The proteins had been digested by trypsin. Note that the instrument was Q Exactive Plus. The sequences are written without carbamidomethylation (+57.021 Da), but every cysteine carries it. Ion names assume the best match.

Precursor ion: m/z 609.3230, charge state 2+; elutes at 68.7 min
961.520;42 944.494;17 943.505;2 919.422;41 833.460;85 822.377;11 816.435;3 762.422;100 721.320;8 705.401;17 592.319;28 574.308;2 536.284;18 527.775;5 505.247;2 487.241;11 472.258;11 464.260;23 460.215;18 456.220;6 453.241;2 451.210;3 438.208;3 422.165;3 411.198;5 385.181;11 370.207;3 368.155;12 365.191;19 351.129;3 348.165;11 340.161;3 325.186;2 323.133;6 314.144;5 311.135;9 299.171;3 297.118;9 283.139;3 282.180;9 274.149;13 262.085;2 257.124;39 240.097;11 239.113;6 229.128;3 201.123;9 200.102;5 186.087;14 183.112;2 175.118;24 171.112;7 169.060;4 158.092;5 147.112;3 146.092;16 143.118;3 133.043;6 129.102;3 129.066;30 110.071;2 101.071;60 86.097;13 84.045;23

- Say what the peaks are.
  - y1 +R, 175.118
- y2 +W[Trp->Kynurenin], 365.191
- y3 +V, 464.260
- y4 +Q, 592.319
- y5 +L, 705.401
- y6 +G, 762.422
- y7 +A, 833.460
- y8 +Q, 961.520
- b2 +AG, 129.066
- b3 +Q, 257.124
- b4 +Q, 385.181
- b5 +A, 456.220
- y1-NH3, 158.092
- y2-NH3, 348.165
- y4-H2O, 574.308
- y7-NH3, 816.435
- y8-NH3, 944.494
- b3-H2O, 239.113
- b3-NH3, 240.097
- b4-NH3, 368.155
- b5-H2O, 438.208
- a2, 101.071
- a3, 229.128
- int. GL-CO, 143.118
- int. GL, 171.112
- int. GQ, 186.087
- int. QA, 200.102
- int. GLQ, 299.171
- int. GQQ, 314.144
- int. QAGL, 370.207
- Imm-Q-NH3, 84.045
- Imm-L/I, 86.097

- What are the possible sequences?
  1. AGQQAGLQVW[Trp->Kynurenin]R (90%)

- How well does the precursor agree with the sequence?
  m/z calculated: 609.3229. Resulting error: +0.1 ppm.

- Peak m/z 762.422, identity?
  Ion y6 is the peak at m/z 762.422: the last 6 residues (GLQVWR), charge 1+.

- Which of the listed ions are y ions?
  y1, y2, y3, y4, y5, y6, y7 and y8.